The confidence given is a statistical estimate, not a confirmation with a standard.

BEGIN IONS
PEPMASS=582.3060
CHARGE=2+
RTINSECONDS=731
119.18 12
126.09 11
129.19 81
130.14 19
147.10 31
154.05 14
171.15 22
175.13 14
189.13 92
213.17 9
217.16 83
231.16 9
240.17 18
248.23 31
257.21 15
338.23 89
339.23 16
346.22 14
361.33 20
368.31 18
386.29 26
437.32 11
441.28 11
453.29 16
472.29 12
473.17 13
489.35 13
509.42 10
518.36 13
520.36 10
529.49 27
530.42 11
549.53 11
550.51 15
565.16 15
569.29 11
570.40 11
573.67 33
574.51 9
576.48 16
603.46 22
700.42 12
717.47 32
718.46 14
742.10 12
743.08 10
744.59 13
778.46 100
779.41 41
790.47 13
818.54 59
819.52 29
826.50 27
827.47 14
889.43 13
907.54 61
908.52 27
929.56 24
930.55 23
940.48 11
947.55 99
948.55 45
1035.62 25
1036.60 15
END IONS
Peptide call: KKEPIDDYR, probability 0.99
Modifications: none | Formula: C51H82N14O17 | Calculated mass: 1162.5982 Da | Error: -0.7 ppm | Share of listed intensity explained: 34% | Backbone bonds with an ion: 6 of 8 | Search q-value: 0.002 | Order not fixed by the main ion series: P4-D6
Assigned peaks: 175.13 is y1, 338.23 is y2, 453.29 is y3, 778.46 is y6, 907.54 is y7, 1035.62 is y8, 518.36 is y8++, 257.21 is b2, 386.29 is b3, 826.50 is b7, 889.43 is y7-H2O, 240.17 is b2-NH3, 368.31 is b3-H2O, 573.67 is parent-H2O++, 779.41 is y6 iso1, 827.47 is b7 iso1, 908.52 is y7 iso1, 1036.60 is y8 iso1

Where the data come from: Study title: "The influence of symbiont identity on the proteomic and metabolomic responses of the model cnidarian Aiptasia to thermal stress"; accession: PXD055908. The sample under study is from Exaiptasia diaphana. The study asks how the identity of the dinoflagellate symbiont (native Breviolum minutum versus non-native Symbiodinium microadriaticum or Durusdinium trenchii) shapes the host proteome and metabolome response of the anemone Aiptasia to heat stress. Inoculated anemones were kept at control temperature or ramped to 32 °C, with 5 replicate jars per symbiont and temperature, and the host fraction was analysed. Experimental condition: material: host tissue fraction (symbionts removed). Digestion of the proteins employed trypsin. Instrument: Orbitrap Fusion Lumos; fragmentation: HCD. Expect fragment mass errors of up to 0.5 m/z.